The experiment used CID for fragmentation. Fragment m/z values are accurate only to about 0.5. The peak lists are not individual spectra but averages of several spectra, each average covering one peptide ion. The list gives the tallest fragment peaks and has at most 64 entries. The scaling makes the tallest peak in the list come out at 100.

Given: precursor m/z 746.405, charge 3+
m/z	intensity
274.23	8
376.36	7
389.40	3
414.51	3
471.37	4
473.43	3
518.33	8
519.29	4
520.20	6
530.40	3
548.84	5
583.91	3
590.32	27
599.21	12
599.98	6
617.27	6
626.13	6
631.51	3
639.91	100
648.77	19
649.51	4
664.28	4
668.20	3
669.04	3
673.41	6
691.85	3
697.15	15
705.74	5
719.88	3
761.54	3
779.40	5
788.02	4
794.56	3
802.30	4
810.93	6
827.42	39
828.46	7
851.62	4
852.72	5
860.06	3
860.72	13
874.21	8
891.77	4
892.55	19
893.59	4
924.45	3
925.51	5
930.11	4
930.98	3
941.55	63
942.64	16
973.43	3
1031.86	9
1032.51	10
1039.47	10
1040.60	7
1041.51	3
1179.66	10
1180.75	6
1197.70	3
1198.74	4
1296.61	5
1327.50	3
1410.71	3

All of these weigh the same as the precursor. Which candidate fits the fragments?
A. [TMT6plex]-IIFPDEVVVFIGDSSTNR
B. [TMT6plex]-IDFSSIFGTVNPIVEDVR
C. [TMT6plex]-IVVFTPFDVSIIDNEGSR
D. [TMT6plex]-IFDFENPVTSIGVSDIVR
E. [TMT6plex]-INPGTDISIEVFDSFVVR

Which one? B, [TMT6plex]-IDFSSIFGTVNPIVEDVR. Matches among the b and y ions: 1 for A, 17 for B, 0 for C, 3 for D and 7 for E.

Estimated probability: 0.99
Interpreted peaks: 639.91 -> b10-H2O++, 941.55 -> y8, 827.42 -> y7, 590.32 -> b9-H2O++, 648.77 -> b10++, 892.55 -> b6, 942.64 -> y8 13C, 697.15 -> b11-H2O++, 860.72 -> b14++, 599.21 -> b9++ or y5-H2O, 1032.51 -> b17++, 1039.47 -> b7, 1179.66 -> b9-H2O, 274.23 -> y2, 518.33 -> y4, 828.46 -> y7 13C, 617.27 -> y5, 810.93 -> b13++, 673.41 -> y12++, 1180.75 -> b9-H2O 13C, 779.40 -> b5, 893.59 -> b6 13C, 1198.74 -> y11, 471.37 -> y8++, 1410.71 -> b11, 1197.70 -> b9